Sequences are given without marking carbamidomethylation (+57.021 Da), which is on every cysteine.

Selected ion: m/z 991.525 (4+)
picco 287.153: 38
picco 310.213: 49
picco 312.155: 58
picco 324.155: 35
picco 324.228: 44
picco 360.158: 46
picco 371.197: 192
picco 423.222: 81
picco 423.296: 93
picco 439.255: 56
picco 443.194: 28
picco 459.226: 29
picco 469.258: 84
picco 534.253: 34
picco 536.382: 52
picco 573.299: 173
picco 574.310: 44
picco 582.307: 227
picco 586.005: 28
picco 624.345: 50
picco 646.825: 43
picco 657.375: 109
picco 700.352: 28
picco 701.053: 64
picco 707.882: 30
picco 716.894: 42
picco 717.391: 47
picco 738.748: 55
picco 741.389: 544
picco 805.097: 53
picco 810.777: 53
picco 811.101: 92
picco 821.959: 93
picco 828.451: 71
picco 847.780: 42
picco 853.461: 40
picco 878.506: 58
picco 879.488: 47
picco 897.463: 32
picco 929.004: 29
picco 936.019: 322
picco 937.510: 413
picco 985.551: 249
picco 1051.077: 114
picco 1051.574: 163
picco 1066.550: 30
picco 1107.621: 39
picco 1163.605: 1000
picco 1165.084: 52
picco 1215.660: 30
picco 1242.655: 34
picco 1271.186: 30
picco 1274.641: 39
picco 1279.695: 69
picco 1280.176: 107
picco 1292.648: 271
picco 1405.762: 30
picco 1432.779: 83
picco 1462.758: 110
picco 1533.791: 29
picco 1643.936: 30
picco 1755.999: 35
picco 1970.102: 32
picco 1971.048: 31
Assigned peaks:
ion	m/z
y5	573.299
y5^2+	287.153
y7	741.389
y7^2+	371.197
y9	937.510
y9^2+	469.258
y10	1066.550
y11	1163.605
y11^2+	582.307
y12	1292.648
y12^2+	646.825
y14	1462.758
y15	1533.791
b3	324.228
b4	423.296
b5	536.382
b14	1432.779
b14^2+	716.894
b16^2+	821.959
b17	1755.999
b17^2+	878.506
b18^2+	936.019
b19	1970.102
b19^2+	985.551
b20^2+	1051.077
b21^2+	1107.621
b23^2+	1215.660
y12-18	1274.641
b14-18^2+	707.882
b24-17^2+	1242.655
internal PLV	310.213
internal PEP	324.155
internal MLD	360.158
internal PEPV	423.222
internal PLLD	439.255
internal LDVM	459.226
b14^2+ iso1	717.391
b20^2+ iso1	1051.574
Assignment: LPLVIGLEQGHSSTPLLDVMLDTAGIEPEPVPAPTEAR
Reliability: 0.99
Molecular formula: C176H288N44O57S; Bond coverage: 18 of 37; From protein: DUF6484 domain-containing protein (MXAN_2094, Q1DAK1); Residues: 84-121; Order taken from the database: L1-L3, G6-T14, P15-L16, D22-T23, G25-I26, P30-V31, P32-A33, P34-R38

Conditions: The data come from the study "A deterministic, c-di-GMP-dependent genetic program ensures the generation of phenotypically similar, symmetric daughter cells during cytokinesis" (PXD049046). The sample comes from Myxococcus xanthus. Conditions of this sample: material: cells; treatment: biotin 100 µM and cephalexin 35 µg/ml; time: 4 h; medium: 1% CTT liquid medium; extract: streptavidin enrichment of biotinylated proteins, on-bead tryptic digest. Proteins were subjected to digestion with trypsin. Fragmentation by HCD; spectra measured on Orbitrap Exploris 480.